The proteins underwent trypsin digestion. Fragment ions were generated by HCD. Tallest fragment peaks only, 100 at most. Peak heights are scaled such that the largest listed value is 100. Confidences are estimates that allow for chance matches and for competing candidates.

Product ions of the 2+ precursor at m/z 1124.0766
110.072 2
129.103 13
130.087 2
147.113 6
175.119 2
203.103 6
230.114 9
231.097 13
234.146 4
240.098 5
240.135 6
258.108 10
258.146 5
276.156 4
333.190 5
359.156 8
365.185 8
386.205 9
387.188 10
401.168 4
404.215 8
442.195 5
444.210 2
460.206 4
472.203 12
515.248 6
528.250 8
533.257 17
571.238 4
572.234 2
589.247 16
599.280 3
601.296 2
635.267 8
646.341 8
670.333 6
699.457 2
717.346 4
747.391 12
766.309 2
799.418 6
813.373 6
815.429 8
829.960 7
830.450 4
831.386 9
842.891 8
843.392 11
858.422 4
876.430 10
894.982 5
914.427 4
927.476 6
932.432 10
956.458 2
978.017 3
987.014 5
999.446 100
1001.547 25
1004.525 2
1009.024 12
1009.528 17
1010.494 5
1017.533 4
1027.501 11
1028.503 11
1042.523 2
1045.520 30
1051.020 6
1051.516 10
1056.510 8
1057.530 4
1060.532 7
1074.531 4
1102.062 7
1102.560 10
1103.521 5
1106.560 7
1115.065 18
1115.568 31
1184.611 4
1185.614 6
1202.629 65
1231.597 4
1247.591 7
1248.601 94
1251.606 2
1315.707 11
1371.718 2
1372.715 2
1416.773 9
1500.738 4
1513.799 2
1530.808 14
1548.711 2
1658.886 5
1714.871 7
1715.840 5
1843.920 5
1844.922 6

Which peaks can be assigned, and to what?
mz,ion
147.113,y_1 +K
276.156,y_2 +E
404.215,y_3 +Q
533.257,y_4 +E
646.341,y_5 +I
747.391,y_6 +T
876.430,y_7 +E
1004.525,y_8 +K
1202.629,y_10 +PT
1315.707,y_11 +L
1416.773,y_12 +T
1530.808,y_13 +N
1658.886,y_14 +K
829.960,y_14^2
1009.024,y_17^2 +TQE
231.097,b_2 +TE
460.206,b_4 +TQ
589.247,b_5 +E
717.346,b_6 +K
831.386,b_7 +N
932.432,b_8 +T
1045.520,b_9 +L
1371.718,b_12 +PTK
1500.738,b_13 +E
1714.871,b_15 +TI
1843.920,b_16 +E
1051.020,b_18^2 +QE
129.103,y_1-H2O
130.087,y_1-NH3
258.146,y_2-H2O
386.205,y_3-H2O
387.188,y_3-NH3
515.248,y_4-H2O
858.422,y_7-H2O
1184.611,y_10-H2O
1185.614,y_10-NH3
1513.799,y_13-NH3
442.195,b_4-H2O
571.238,b_5-H2O
813.373,b_7-H2O
914.427,b_8-H2O
1027.501,b_9-H2O
1028.503,b_9-NH3
1042.523,b_18-NH3^2
203.103,a_2
1115.065,parent-H2O^2
1115.568,parent-NH3^2
230.114,internal TQ
240.098,internal QE-H2O
258.108,internal QE
359.156,internal ETQ
1009.528,y_17^2 13C
1051.516,b_18^2 13C
1372.715,b_12 13C
1844.922,b_16 13C

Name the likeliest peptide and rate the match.
TETQEKNTLPTKETIEQEK (high)